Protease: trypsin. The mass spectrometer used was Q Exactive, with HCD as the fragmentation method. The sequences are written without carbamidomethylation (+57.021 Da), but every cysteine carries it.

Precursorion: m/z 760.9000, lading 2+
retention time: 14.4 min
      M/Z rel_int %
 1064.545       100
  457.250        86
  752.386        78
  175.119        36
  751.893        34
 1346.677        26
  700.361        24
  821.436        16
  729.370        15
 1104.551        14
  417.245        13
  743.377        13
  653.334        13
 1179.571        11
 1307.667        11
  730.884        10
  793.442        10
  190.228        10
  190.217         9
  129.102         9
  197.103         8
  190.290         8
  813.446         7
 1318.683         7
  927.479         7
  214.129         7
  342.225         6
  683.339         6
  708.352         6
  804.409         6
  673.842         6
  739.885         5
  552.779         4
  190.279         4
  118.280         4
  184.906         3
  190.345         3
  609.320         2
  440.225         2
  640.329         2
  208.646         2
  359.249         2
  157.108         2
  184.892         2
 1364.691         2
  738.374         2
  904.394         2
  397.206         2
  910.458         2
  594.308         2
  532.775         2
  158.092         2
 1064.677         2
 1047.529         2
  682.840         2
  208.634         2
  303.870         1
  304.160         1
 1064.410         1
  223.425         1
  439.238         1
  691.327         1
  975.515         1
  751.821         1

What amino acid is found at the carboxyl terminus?
Arginine [R].

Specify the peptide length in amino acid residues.
Its length is 13 residues.

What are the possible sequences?
GRKDHNIPGELER (confidence 99%)

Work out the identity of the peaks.
175.119 = y1+ | 304.160 = y2+ | 417.245 = y3+ | 700.361 = y6+ | 813.446 = y7+ | 927.479 = y8+ | 1064.545 = y9+ | 532.775 = y9++ | 1179.571 = y10+ | 1307.667 = y11+ | 214.129 = b2+ | 342.225 = b3+ | 457.250 = b4+ | 594.308 = b5+ | 708.352 = b6+ | 821.436 = b7+ | 975.515 = b9+ | 1104.551 = b10+ | 552.779 = b10++ | 609.320 = b11++ | 1346.677 = b12+ | 673.842 = b12++ | 157.108 = y1-H2O+ | 158.092 = y1-NH3+ | 683.339 = y6-NH3+ | 910.458 = y8-NH3+ | 197.103 = b2-NH3+ | 439.238 = b4-H2O+ | 440.225 = b4-NH3+ | 691.327 = b6-NH3+ | 804.409 = b7-NH3+ | 793.442 = a7+ | 1318.683 = a12+ | 751.893 = precursor-H2O++ | 752.386 = precursor-NH3++ | 397.206 = internal-IPGE

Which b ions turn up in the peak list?
b2, b3, b4, b5, b6, b7, b9, b10, b11 and b12.